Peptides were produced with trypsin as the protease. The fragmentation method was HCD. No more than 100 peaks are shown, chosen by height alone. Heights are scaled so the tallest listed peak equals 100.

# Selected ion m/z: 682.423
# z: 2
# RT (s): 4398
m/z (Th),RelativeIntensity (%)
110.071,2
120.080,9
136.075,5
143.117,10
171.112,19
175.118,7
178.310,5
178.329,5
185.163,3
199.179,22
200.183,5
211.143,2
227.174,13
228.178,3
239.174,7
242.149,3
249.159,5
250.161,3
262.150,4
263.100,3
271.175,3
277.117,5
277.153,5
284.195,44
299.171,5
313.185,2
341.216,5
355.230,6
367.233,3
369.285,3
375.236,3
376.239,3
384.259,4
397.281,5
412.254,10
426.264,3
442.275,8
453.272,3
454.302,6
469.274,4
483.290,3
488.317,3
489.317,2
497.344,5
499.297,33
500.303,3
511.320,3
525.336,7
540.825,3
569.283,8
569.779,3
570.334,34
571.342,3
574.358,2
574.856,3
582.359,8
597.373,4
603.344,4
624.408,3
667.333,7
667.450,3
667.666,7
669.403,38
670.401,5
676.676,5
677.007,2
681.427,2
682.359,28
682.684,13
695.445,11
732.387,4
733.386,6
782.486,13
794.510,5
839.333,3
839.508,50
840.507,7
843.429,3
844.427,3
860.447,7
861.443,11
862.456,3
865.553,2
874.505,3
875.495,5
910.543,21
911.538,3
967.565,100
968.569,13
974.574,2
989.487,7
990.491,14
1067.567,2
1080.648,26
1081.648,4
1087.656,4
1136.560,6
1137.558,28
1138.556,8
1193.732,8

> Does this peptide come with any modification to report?
No modification to report.

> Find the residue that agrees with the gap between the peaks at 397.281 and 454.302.
The interval measures 57.021 and matches glycine (G), residue mass 57.021.

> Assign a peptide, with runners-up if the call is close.
AVLLGAGLVAGPAVR, 0.99

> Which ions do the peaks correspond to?
175.12 = y1 | 442.28 = y4 | 499.30 = y5 | 570.33 = y6 | 669.40 = y7 | 782.49 = y8 | 839.51 = y9 | 910.54 = y10 | 967.57 = y11 | 1080.65 = y12 | 540.83 = y12 2+ | 1193.73 = y13 | 597.37 = y13 2+ | 171.11 = b2 | 284.20 = b3 | 397.28 = b4 | 454.30 = b5 | 525.34 = b6 | 582.36 = b7 | 695.45 = b8 | 794.51 = b9 | 865.55 = b10 | 143.12 = a2 | 369.29 = a4 | 497.34 = a6 | 667.45 = a8 | 242.15 = internal LGA | 299.17 = internal LGAG | 341.22 = internal AGLV | 355.23 = internal LLGA | 500.30 = y5 isotope | 571.34 = y6 isotope | 670.40 = y7 isotope | 840.51 = y9 isotope | 968.57 = y11 isotope | 1081.65 = y12 isotope
Likely also present: LLFEQEDLLSR (2+), giving 227.17 = b2 | 262.15 = y2 | 375.24 = y3 | 488.32 = y4 | 603.34 = y5 | 732.39 = y6 | 860.45 = y7 | 989.49 = y8 | 1136.56 = y9